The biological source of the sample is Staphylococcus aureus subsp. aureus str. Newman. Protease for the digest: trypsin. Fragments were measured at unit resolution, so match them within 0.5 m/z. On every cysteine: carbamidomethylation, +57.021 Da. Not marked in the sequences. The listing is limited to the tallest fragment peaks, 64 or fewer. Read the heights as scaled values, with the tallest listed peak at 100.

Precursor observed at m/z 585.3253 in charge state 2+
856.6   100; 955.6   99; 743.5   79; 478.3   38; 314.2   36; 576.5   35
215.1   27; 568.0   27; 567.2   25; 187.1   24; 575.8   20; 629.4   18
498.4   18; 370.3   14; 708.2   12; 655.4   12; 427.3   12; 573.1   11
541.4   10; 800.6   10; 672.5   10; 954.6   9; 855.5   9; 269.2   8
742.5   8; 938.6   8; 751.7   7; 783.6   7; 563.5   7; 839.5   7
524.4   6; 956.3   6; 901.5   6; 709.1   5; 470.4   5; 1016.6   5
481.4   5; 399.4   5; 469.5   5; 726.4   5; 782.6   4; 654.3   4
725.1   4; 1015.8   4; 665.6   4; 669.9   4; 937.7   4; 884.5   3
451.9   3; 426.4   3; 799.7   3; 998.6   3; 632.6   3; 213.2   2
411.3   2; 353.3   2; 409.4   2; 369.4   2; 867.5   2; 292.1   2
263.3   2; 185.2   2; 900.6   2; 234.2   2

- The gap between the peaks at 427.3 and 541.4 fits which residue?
  Spacing 114.1 -> asparagine (N), residue mass 114.0.

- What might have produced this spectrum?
  TLVLNMQTNK[Label:13C(6)15N(2)], 0.99

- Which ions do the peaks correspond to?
  269.2 is y2 +NK[Label:13C(6)15N(2)], 370.3 is y3 +T, 498.4 is y4 +Q, 629.4 is y5 +M, 743.5 is y6 +N, 856.6 is y7 +L, 955.6 is y8 +V, 478.3 is y8^2, 215.1 is b2 +TL, 314.2 is b3 +V, 427.3 is b4 +L, 541.4 is b5 +N, 672.5 is b6 +M, 800.6 is b7 +Q, 901.5 is b8 +T, 353.3 is y3-17, 481.4 is y4-17, 726.4 is y6-17, 839.5 is y7-17, 938.6 is y8-17, 409.4 is b4-18, 524.4 is b5-17, 655.4 is b6-17, 782.6 is b7-18, 783.6 is b7-17, 884.5 is b8-17, 998.6 is b9-17, 187.1 is a2, 399.4 is a4, 576.5 is prec-18^2

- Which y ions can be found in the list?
  y2, y3, y4, y5, y6, y7 and y8.

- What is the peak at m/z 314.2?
  Ion: b3. m/z: 314.2. Corresponds to the first 3 residues (TLV), charge 1+.

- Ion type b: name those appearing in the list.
  b2, b3, b4, b5, b6, b7 and b8.

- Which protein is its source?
  Uncharacterized protein (NWMN_0798, A0A0H3KFA8), residues 41 to 50.